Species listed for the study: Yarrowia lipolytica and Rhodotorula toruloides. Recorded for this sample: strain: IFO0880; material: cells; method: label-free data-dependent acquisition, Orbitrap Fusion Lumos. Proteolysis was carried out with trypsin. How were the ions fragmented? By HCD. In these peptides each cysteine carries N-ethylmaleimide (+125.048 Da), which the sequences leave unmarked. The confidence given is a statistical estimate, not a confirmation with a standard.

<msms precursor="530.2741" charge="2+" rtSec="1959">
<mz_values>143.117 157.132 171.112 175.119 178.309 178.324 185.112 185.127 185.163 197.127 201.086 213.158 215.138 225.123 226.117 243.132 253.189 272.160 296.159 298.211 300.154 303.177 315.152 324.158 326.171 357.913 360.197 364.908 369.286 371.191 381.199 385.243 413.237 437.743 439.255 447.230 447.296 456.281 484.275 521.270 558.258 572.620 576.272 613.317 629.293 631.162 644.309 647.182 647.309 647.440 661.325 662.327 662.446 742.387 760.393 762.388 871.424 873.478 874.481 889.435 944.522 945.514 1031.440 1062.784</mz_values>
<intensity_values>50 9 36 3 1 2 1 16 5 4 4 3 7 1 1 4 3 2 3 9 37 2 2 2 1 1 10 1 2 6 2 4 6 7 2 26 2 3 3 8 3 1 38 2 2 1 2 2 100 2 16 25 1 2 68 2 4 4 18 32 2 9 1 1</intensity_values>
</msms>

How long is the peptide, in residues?
Its length is 10 residues.

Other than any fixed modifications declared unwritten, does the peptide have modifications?
None to report.

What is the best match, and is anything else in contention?
  GLEIAESGQR 99%

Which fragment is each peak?
143.117 a2; 157.132 internal IA-CO; 171.112 b2; 175.119 y1; 185.127 internal IA; 201.086 internal AE; 215.138 internal LE-CO; 225.123 internal LE-H2O; 243.132 internal LE; 272.160 a3; 300.154 b3; 303.177 y2; 315.152 y6-H2O 2+; 324.158 y6 2+; 360.197 y3; 385.243 a4; 413.237 b4; 447.230 y4; 456.281 a5; 484.275 b5; 521.270 p-H2O 2+; 558.258 y5-H2O; 576.272 y5; 613.317 b6; 629.293 y6-H2O; 647.309 y6; 742.387 y7-H2O; 760.393 y7; 871.424 y8-H2O; 889.435 y8

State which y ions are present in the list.
y1, y2, y3, y4, y5, y6, y7 and y8.

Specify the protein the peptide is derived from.
Ribose-5-phosphate isomerase (FGENESH: predicted gene_3.472, A0A0K3CC83, Rhodotorula toruloides), residues 325 to 334.

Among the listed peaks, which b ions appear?
b2, b3, b4, b5 and b6.

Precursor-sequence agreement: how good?
The m/z calculates to 530.2751, so the error is -1.9 ppm.